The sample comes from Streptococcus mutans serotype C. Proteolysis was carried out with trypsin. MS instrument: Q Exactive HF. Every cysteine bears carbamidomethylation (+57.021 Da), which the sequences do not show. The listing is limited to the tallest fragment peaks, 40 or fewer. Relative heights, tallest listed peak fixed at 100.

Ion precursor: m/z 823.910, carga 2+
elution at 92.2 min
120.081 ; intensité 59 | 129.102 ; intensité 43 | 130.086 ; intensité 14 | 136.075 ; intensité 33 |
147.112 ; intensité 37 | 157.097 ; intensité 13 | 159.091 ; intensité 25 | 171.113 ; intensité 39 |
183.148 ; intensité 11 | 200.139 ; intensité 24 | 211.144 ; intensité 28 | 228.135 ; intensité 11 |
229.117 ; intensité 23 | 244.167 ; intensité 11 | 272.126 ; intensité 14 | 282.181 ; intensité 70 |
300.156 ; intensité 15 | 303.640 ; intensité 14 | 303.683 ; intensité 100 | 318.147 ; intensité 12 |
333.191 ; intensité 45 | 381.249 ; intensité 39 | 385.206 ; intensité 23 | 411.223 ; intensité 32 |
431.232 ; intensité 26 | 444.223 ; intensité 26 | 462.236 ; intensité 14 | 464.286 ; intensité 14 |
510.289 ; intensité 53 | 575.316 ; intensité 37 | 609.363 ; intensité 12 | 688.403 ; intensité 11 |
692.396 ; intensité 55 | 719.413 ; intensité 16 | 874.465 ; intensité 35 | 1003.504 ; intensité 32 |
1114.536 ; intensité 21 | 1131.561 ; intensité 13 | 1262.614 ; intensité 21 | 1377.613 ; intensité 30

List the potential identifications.
LGVDMQEGEIIEWK
Confidence in the match: 0.99
Other possibilities: none found

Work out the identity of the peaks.
| m/z | ion |
|---|---|
| 129.102 | y1-H2O |
| 130.086 | y1-NH3 |
| 147.112 | y1 |
| 159.091 | Imm-W |
| 171.113 | b2 |
| 300.156 | int(GEI) |
| 333.191 | y2 |
| 385.206 | b4 |
| 444.223 | y3-H2O |
| 462.236 | y3 |
| 575.316 | y4 |
| 688.403 | y5 |
| 874.465 | y7 |
| 1003.504 | y8 |
| 1114.536 | y9-NH3 |
| 1131.561 | y9 |
| 1262.614 | y10 |
| 1377.613 | y11 |

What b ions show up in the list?
b2 and b4.